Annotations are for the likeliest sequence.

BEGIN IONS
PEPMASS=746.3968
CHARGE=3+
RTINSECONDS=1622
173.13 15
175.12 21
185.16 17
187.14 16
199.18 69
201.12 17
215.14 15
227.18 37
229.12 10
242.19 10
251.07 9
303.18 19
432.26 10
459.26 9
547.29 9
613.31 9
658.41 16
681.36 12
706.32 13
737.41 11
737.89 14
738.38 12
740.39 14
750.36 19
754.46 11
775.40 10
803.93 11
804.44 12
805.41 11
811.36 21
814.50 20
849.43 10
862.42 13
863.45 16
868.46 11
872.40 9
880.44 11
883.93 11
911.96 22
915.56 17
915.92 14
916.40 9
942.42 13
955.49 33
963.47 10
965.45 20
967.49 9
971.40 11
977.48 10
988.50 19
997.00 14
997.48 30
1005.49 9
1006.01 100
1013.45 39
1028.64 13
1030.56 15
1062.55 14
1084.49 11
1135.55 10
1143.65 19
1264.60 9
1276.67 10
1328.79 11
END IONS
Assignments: 658.41 y5 | 814.50 y7 | 1028.64 y9 | 1143.65 y10 | 1328.79 y12 | 803.93 y14++ | 868.46 y15++ | 911.96 y16++ | 955.49 y17++ | 1006.01 y18++ | 1062.55 y19++ | 227.18 b2 | 737.41 y13-H2O++ | 737.89 y13-NH3++ | 997.00 y18-H2O++ | 997.48 y18-NH3++ | 613.31 b6-H2O | 199.18 a2 | 740.39 precursor-H2O+++ | 187.14 internal LT-CO | 201.12 internal DL-CO | 215.14 internal LT | 229.12 internal DL | 804.44 y14++ iso1
Best candidate: LLTSSEDYGKDLTGVQNLRK
Confidence in the match: high
Close rivals: none
Elemental formula: C96H161N27O34; Calculated mass: 2236.1699 Da; Precursor error: -0.6 ppm; Cleavages seen: 11 of 19; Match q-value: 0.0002; Order not fixed by the main ion series: D7-Y8, G9-K10, L12-T13, G14-V15, Q16-K20

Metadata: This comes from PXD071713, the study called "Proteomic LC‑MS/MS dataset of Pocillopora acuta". Sample species: Pocillopora acuta. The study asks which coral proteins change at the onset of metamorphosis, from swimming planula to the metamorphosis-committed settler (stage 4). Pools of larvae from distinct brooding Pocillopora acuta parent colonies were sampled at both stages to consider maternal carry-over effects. The sample: material: whole larvae (pool of 10); time: planula larva. Protease used: trypsin. The peptide ions were fragmented by HCD; the mass spectrometer was Q Exactive HF.